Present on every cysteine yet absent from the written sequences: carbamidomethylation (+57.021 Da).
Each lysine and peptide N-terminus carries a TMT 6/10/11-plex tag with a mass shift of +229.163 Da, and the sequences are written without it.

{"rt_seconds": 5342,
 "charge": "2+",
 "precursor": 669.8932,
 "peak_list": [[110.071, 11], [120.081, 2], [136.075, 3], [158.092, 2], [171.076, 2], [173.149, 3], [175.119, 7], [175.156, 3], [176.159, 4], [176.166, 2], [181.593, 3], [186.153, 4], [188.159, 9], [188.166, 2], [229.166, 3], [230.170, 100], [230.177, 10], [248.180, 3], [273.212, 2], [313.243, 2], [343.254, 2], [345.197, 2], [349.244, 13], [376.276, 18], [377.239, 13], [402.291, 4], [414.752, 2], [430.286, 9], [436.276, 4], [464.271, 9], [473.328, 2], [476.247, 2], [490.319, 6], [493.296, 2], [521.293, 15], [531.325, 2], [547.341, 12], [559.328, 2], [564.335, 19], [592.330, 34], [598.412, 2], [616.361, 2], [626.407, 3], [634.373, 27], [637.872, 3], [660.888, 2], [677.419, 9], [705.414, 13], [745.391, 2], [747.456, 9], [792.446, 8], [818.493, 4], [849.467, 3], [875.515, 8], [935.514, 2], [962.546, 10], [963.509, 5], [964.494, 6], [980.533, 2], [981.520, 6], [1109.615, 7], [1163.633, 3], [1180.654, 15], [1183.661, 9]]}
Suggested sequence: FSGAISGNK (prob. 0.99)
Modifications: only the fixed ones
Formula: C54[13C]8H101N13[15N]2O17
Calculated mass: 1337.7709 Da
Precursor error: +0.7 ppm
Matched intensity: 69%
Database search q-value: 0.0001
Assignments:
120.081 imm. F
230.170 whole tag
349.244 a1+
376.276 y1+
377.239 b1+
436.276 a2+
464.271 b2+
490.319 y2+
493.296 a3+
521.293 b3+
547.341 y3+
564.335 a4+
592.330 b4+
616.361 y4-H2O+
634.373 y4+
660.888 parent-H2O++
677.419 a5+
705.414 b5+
747.456 y5+
792.446 b6+
818.493 y6+
849.467 b7+
875.515 y7+
935.514 a8+
962.546 y8+
963.509 b8+

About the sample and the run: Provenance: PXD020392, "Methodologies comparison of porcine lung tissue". In terms of species, the sample is from Sus scrofa domesticus. The sample: material: lung tissue; tmt mix: control and hydrogen sulfide inhalation lung samples; fraction: fraction 4. Cleavage enzyme: trypsin. MS/MS on Orbitrap Fusion Lumos, fragmentation by HCD.